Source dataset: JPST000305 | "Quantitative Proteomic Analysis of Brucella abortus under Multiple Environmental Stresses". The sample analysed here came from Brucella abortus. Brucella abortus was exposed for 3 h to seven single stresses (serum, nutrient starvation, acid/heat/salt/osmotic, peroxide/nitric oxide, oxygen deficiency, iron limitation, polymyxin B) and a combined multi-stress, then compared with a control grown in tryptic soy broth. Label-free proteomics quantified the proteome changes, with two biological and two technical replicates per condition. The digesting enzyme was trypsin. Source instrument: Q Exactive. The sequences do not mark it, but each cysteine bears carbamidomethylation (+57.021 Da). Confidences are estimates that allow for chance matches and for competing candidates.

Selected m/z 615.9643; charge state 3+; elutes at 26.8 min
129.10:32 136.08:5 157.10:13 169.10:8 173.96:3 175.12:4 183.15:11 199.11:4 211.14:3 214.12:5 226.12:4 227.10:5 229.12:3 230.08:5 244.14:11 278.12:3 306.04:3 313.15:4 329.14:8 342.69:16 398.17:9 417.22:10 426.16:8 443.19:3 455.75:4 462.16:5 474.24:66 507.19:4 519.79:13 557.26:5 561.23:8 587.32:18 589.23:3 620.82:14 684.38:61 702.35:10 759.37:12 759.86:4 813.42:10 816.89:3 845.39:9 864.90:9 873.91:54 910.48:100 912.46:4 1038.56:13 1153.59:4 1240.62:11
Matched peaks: 175.12: y(1) +R, 417.22: y(5), 474.24: y(6) +G, 587.32: y(7) +L, 684.38: y(8) +P, 342.69: y(8)++, 813.42: y(9) +E, 910.48: y(10) +P, 455.75: y(10)++, 1038.56: y(11) +K, 519.79: y(11)++, 1153.59: y(12) +D, 1240.62: y(13) +S, 620.82: y(13)++, 702.35: y(14)++ +Y, 759.37: y(15)++ +N, 816.89: y(16)++ +D, 845.39: y(17)++ +G, 873.91: y(18)++ +G, 157.10: b(2) +VG, 214.12: b(3) +G, 329.14: b(4) +D, 443.19: b(5) +N, 864.90: y(18)-H2O++, 426.16: b(5)-NH3, 589.23: b(6)-NH3, 129.10: a(2), 183.15: int. PL-CO, 199.11: int. PE-CO, 211.14: int. PL, 227.10: int. PE, 230.08: int. DN, 278.12: int. NY, 136.08: Y immonium
Rank 1: VGGDNYSDKPEPLGGGGAR 0.99
Calculated monoisotopic mass: 1844.8653 Da
Matched intensity: 88%
Backbone bonds with an ion: 15 of 18
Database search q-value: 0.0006
Source protein: Superoxide dismutase [Cu-Zn] (sodC, P15453)
Protein's organism: Brucella abortus
Precursor neutral mass: 1844.871 Da
Cleavage: one end was not made by the enzyme